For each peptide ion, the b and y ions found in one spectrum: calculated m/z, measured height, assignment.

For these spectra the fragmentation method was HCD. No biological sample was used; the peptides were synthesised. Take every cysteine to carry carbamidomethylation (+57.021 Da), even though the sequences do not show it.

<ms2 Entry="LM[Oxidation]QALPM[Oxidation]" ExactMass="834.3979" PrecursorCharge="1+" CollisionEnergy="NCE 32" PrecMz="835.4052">
<peaks>
  <Peak mz="166.053" intensity="40" label="y1"/>
  <Peak mz="261.127" intensity="210" label="b2"/>
  <Peak mz="263.106" intensity="999" label="y2"/>
  <Peak mz="376.190" intensity="130" label="y3"/>
  <Peak mz="389.185" intensity="310" label="b3"/>
  <Peak mz="460.222" intensity="749" label="b4"/>
  <Peak mz="573.307" intensity="130" label="b5"/>
</peaks>
</ms2>

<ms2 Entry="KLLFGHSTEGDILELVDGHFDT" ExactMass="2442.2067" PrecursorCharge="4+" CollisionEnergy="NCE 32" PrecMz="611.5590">
<peaks>
  <Peak mz="120.066" intensity="60" label="y1"/>
  <Peak mz="242.186" intensity="20" label="b2"/>
  <Peak mz="355.270" intensity="30" label="b3"/>
  <Peak mz="395.672" intensity="50" label="y7++"/>
  <Peak mz="452.214" intensity="20" label="y8++"/>
  <Peak mz="502.339" intensity="20" label="b4"/>
  <Peak mz="507.274" intensity="30" label="b9++"/>
  <Peak mz="519.220" intensity="40" label="y4"/>
  <Peak mz="535.785" intensity="30" label="b10++"/>
  <Peak mz="576.241" intensity="90" label="y5"/>
  <Peak mz="593.299" intensity="999" label="b11++"/>
  <Peak mz="649.841" intensity="649" label="b12++"/>
  <Peak mz="691.268" intensity="310" label="y6"/>
  <Peak mz="696.419" intensity="20" label="b6"/>
  <Peak mz="706.383" intensity="280" label="b13++"/>
  <Peak mz="770.904" intensity="260" label="b14++"/>
  <Peak mz="790.337" intensity="200" label="y7"/>
  <Peak mz="827.446" intensity="30" label="b15++"/>
  <Peak mz="903.421" intensity="90" label="y8"/>
  <Peak mz="1032.463" intensity="50" label="y9"/>
  <Peak mz="1185.590" intensity="80" label="b11"/>
  <Peak mz="1298.674" intensity="30" label="b12"/>
</peaks>
</ms2>

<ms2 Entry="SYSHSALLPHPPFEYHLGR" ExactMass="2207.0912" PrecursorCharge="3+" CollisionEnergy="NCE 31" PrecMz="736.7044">
<peaks>
  <Peak mz="175.119" intensity="80" label="y1"/>
  <Peak mz="232.140" intensity="20" label="y2"/>
  <Peak mz="251.103" intensity="20" label="b2"/>
  <Peak mz="475.194" intensity="20" label="b4"/>
  <Peak mz="482.283" intensity="20" label="y4"/>
  <Peak mz="509.759" intensity="110" label="y8++"/>
  <Peak mz="547.275" intensity="60" label="b10++"/>
  <Peak mz="558.285" intensity="999" label="y9++"/>
  <Peak mz="562.226" intensity="30" label="b5"/>
  <Peak mz="633.263" intensity="80" label="b6"/>
  <Peak mz="645.347" intensity="50" label="y5"/>
  <Peak mz="675.341" intensity="150" label="y11++"/>
  <Peak mz="731.883" intensity="20" label="y12++"/>
  <Peak mz="746.347" intensity="110" label="b7"/>
  <Peak mz="774.389" intensity="20" label="y6"/>
  <Peak mz="823.944" intensity="100" label="y14++"/>
  <Peak mz="859.431" intensity="230" label="b8"/>
  <Peak mz="867.460" intensity="160" label="y15++"/>
  <Peak mz="921.458" intensity="50" label="y7"/>
  <Peak mz="935.989" intensity="20" label="y16++"/>
  <Peak mz="979.505" intensity="20" label="y17++"/>
  <Peak mz="1018.510" intensity="240" label="y8"/>
  <Peak mz="1093.542" intensity="110" label="b10"/>
  <Peak mz="1115.563" intensity="320" label="y9"/>
  <Peak mz="1349.675" intensity="50" label="y11"/>
</peaks>
</ms2>